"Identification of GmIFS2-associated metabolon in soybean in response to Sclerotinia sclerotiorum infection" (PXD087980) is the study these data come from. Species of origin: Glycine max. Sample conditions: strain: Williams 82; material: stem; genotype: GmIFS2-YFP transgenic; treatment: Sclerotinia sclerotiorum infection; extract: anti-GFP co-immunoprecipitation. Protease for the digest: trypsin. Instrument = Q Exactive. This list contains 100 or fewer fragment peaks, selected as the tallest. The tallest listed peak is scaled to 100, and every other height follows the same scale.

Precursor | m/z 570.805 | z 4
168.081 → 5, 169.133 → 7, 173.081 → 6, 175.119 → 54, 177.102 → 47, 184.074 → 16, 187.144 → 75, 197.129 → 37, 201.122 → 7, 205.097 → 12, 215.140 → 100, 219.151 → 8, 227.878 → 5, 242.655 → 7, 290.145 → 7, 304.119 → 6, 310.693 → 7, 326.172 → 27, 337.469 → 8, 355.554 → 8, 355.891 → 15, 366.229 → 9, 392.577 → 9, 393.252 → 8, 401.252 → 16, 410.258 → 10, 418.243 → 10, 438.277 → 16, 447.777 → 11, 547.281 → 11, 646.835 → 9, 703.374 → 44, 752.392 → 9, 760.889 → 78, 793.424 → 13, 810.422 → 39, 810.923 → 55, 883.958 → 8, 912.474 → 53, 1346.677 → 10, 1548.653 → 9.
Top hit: EITLGFVDLLRDDFVEKDR, very strong, 99%
Monoisotopic mass: 2279.1798 Da; Matched intensity: 64%; From protein: Ribulose bisphosphate carboxylase large chain (rbcL, P27066); Residues: 340-358; Order not fixed by the main ion series: E1-L4, L10-D13, F14-V15
Annotation:
m/z 215.14: a2
m/z 760.89: y12²⁺
m/z 810.92: y13²⁺ iso1
m/z 175.12: y1
m/z 912.47: y15²⁺
m/z 177.10: internal GF-CO
m/z 703.37: y11²⁺
m/z 810.42: y13²⁺
m/z 326.17: b3-H2O
m/z 793.42: y6
m/z 205.10: internal GF
m/z 547.28: y4
m/z 418.24: y3
m/z 646.84: y10²⁺
m/z 883.96: y14²⁺
m/z 290.15: y2